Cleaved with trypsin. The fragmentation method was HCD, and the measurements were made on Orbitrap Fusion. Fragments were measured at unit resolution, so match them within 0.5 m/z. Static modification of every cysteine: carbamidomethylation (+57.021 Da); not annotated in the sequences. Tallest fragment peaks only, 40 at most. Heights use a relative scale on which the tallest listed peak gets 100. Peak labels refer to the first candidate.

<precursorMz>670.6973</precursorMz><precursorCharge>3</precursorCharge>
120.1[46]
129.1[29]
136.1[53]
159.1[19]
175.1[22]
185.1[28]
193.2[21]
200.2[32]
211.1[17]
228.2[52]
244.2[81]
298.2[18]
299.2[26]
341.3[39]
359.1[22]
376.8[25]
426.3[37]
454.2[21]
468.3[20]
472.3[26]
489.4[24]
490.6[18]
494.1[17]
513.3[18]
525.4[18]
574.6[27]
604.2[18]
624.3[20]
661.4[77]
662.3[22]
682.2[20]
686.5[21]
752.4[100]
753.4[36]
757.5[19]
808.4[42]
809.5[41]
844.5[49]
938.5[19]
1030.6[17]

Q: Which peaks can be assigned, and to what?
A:
y1-H2O 129.1
a2 200.2
b2-NH3 211.1
b2 228.2
y2 244.2
b3 299.2
b7^2 or y3-H2O 341.3
y3 359.1
b8^2 376.8
b9^2 426.3
y4-H2O 454.2
y4 472.3
b5 513.3
b11-H2O^2 525.4
y6 686.5
b8 752.4
b8 M+1 753.4
y7 757.5
y8 844.5
y10 1030.6

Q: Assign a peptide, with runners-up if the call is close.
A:
1) VQAVDPAAVESVSATLLDPK - 0.99

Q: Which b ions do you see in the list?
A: b2, b3, b5, b8 and b9.

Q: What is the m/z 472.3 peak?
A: Identity of m/z 472.3: y4 - the last 4 residues (LDPK), charge 1+.

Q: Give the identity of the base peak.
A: m/z 752.4 is labelled b8, which refers to the first 8 residues (VQAVDPAA), charge 1+.

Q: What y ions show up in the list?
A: y2, y3, y4, y6, y7, y8 and y10.